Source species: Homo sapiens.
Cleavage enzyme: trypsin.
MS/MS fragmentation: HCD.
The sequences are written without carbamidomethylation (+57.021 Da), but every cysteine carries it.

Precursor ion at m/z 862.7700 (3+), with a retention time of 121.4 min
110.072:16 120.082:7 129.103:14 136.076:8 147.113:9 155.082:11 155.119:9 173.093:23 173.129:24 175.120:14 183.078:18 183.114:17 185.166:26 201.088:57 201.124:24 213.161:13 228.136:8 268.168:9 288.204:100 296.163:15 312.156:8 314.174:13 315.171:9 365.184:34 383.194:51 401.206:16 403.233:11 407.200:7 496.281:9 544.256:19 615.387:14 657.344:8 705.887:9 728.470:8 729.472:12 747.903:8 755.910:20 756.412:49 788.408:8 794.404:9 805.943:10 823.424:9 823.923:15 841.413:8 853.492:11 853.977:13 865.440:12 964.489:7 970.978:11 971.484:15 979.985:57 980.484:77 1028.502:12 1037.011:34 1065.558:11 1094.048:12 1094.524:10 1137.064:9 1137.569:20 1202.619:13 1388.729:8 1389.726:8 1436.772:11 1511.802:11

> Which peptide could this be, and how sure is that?
EALSINPTDAWSVHTVAHIHEMK
Match confidence: confident, 99%

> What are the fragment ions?
y17^2 isotope at 980.484, y17^2 at 979.985, b2 at 201.088, b4-H2O at 383.194, y18^2 at 1037.011, internal-LS-CO at 173.129, internal-LS at 201.124, a2 at 173.093, y20^2 isotope at 1137.569, y4 at 544.256, b2-H2O at 183.078, internal-LS-H2O at 183.114, imm H at 110.072, b4 at 401.206, y17-NH3^2 at 971.484, b3-H2O at 296.163, y14^2 isotope at 823.923, y1-H2O at 129.103, y10 at 1202.619, b3 at 314.174, y18-NH3^2 at 1028.502, y7 at 865.440, y9 at 1065.558, y17-H2O^2 at 970.978, y1 at 147.113, y6 at 794.404, y14^2 at 823.424, b5-H2O at 496.281, internal-SIN at 315.171, y20^2 at 1137.064, y12 isotope at 1389.726, internal-IN at 228.136, y12 at 1388.729, y5 at 657.344, y3 at 407.200